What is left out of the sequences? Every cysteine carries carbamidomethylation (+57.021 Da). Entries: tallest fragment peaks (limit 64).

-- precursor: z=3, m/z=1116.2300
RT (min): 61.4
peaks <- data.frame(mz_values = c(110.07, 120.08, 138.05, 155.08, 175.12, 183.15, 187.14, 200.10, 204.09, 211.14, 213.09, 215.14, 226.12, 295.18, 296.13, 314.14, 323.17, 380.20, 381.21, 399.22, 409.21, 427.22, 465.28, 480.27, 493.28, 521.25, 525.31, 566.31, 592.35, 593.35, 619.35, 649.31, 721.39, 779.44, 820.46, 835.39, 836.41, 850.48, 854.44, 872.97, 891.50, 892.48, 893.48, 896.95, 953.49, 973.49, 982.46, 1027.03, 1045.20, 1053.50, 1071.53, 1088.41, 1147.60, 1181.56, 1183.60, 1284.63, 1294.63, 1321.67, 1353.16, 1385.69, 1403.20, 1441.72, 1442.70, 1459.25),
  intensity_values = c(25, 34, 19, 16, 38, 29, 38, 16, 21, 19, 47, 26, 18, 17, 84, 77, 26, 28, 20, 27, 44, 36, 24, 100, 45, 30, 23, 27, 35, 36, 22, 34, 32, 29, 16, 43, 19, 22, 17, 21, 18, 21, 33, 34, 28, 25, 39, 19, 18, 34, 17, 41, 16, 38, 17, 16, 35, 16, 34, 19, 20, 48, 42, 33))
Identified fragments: 175.12 (y1 +R), 521.25 (y4 +TMN), 649.31 (y5 +Q), 835.39 (y6 +W), 982.46 (y7 +F), 1053.50 (y8 +A), 1181.56 (y9 +Q), 1294.63 (y10 +L), 1441.72 (y11 +F), 1284.63 (y21²⁺), 1353.16 (y22²⁺ +H), 1459.25 (y24²⁺ +LV), 215.14 (b2 +TI), 779.44 (b7), 850.48 (b8 +A), 896.95 (b16²⁺), 953.49 (b17²⁺ +L), 1027.03 (b18²⁺ +F), 1147.60 (b20²⁺ +LQ), 525.31 (b5-H2O), 187.14 (a2), 110.07 (Imm-H), 120.08 (Imm-F)
First choice: TISQLVHAFQTTEAQHLFLQAFWQTMNR (confidence 0.99)
PTMs: none; Chemical formula: C152H228N42O42S; Theoretical neutral mass: 3345.6717 Da; Intensity explained: 37%; Protein: Ribosomal RNA processing protein 1 homolog A (RRP1, P56182); Position in protein: 78-105; Species: Homo sapiens

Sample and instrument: The analysed material came from Homo sapiens. Enzymatic digestion was performed using trypsin. Fragmentation type: HCD.